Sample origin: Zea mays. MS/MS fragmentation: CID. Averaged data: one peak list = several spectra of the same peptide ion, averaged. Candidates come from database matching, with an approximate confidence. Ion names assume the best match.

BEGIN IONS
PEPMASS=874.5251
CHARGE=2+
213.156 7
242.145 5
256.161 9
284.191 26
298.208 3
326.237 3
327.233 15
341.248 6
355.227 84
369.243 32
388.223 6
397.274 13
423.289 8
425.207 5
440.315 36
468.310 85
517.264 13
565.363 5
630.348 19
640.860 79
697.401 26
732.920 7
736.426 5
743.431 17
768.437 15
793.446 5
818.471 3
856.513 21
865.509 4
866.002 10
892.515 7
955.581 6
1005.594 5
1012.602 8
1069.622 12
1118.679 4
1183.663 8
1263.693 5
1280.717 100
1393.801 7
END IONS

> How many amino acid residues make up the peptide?
Peptide length = 17 residues.

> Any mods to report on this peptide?
None to report.

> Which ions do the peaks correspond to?
213.156,b2
242.145,internal-VAA
256.161,internal-AAL
284.191,b3
326.237,internal-VLL
327.233,a4
355.227,b4
388.223,y3
425.207,internal-PNGGV
440.315,a5
468.310,b5
517.264,y4
565.363,b6
630.348,y5
640.860,y12^2
697.401,y13^2
732.920,y14^2
736.426,b8
743.431,y6
768.437,y15^2
793.446,b9
856.513,y7
865.509,prec-18^2
866.002,prec-17^2
892.515,b10
955.581,y8
1005.594,b11
1012.602,y9
1069.622,y10
1118.679,b12
1183.663,y11
1263.693,y12-17
1280.717,y12
1393.801,y13

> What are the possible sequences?
  LVAALPNGGVLLLENVR | secure

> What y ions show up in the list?
y3, y4, y5, y6, y7, y8, y9, y10, y11, y12, y13, y14 and y15.

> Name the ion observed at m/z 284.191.
The peak at m/z 284.191 belongs to b3, i.e. the first 3 residues (LVA), charge 1+.

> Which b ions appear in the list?
b2, b3, b4, b5, b6, b8, b9, b10, b11 and b12.

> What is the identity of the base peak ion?
m/z 1280.717 represents y12, namely the last 12 residues (PNGGVLLLENVR), charge 1+.